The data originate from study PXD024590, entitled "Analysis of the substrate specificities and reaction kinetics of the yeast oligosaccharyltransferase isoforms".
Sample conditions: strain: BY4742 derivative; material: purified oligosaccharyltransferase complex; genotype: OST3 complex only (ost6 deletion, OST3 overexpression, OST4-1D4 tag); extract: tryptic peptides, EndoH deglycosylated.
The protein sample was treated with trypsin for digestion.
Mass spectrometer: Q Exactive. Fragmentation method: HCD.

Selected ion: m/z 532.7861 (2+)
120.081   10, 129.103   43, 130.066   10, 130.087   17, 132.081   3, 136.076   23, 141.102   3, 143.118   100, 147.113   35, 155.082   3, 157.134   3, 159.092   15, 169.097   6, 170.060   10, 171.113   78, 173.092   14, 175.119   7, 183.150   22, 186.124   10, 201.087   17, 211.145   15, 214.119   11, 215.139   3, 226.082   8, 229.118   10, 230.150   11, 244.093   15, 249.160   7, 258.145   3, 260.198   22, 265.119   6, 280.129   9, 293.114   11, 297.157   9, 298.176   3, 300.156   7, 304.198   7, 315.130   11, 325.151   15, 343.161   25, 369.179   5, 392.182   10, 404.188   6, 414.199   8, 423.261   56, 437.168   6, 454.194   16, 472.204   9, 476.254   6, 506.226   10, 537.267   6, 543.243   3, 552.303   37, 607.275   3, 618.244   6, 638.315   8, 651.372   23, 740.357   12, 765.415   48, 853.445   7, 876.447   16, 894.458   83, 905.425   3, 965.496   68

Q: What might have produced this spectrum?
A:
* VAENVEYLK | very strong

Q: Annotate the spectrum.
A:
129.10	y1-H2O
130.09	y1-NH3
136.08	Y immonium
143.12	a2
147.11	y1
171.11	b2
173.09	int(AE-CO)
186.12	int(NV-CO)
201.09	int(AE)
214.12	int(NV)
226.08	int(EN-H2O)
229.12	int(VE)
244.09	int(EN)
260.20	y2
265.12	int(EY-CO)
293.11	int(EY)
300.16	b3
315.13	int(AEN)
325.15	int(ENV-H2O)
343.16	int(ENV)
392.18	int(VEY)
414.20	b4
423.26	y3
472.20	int(ENVE)
506.23	int(NVEY)
552.30	y4
651.37	y5
765.42	y6
876.45	y7-H2O
894.46	y7
965.50	y8

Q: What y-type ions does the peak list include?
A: y1, y2, y3, y4, y5, y6, y7 and y8.

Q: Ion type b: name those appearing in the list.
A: b2, b3 and b4.

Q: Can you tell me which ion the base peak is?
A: Ion: a2. m/z: 143.118. Corresponds to the first 2 residues (VA), charge 1+, minus CO.